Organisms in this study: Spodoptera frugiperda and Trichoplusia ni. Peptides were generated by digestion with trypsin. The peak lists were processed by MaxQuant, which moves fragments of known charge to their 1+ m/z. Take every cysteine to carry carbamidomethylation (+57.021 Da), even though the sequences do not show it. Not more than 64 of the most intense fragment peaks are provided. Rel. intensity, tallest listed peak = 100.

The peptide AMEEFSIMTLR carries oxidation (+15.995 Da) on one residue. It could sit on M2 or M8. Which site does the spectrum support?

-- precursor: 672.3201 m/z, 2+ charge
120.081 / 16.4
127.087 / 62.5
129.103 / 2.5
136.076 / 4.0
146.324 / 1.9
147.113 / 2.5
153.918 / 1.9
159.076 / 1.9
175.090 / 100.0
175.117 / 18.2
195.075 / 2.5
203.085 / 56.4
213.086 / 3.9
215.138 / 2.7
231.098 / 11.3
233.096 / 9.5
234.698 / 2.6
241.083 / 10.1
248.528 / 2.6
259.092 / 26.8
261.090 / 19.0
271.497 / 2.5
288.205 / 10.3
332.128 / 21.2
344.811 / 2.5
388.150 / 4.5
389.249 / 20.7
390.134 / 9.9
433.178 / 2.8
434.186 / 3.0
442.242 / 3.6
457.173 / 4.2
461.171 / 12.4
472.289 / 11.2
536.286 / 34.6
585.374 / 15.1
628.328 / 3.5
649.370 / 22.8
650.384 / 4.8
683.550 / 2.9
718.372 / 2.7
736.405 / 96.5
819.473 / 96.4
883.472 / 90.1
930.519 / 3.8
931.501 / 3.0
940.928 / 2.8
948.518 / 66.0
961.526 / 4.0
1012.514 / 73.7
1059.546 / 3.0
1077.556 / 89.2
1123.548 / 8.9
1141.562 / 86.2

The modified residue is M8: AMEEFSIM(ox)TLR. On the basis of y6 at 736.405, y7 at 883.472 and y9 at 1141.562, the site that fits is M8, not M2.

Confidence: 99%
Fragment matches: immonium F at 120.081; a2 at 175.090; y1 at 175.117; b2 at 203.085; internal-TL at 215.138; internal-EE-CO at 231.098; internal-ME-CO at 233.096; internal-EE-H2O at 241.083; internal-EE at 259.092; internal-ME at 261.090; y2 at 288.205; b3 at 332.128; y3 at 389.249; internal-MEE at 390.134; a4 at 433.178; y7++ at 442.242; b4 at 461.171; y4-CH4SO at 472.289; y4 at 536.286; y5-CH4SO at 585.374; y5 at 649.370; y6 at 736.405; y7-CH4SO at 819.473; y7 at 883.472; y8-CH4SO at 948.518; y8 at 1012.514; y9-CH4SO at 1077.556; y9-H2O at 1123.548; y9 at 1141.562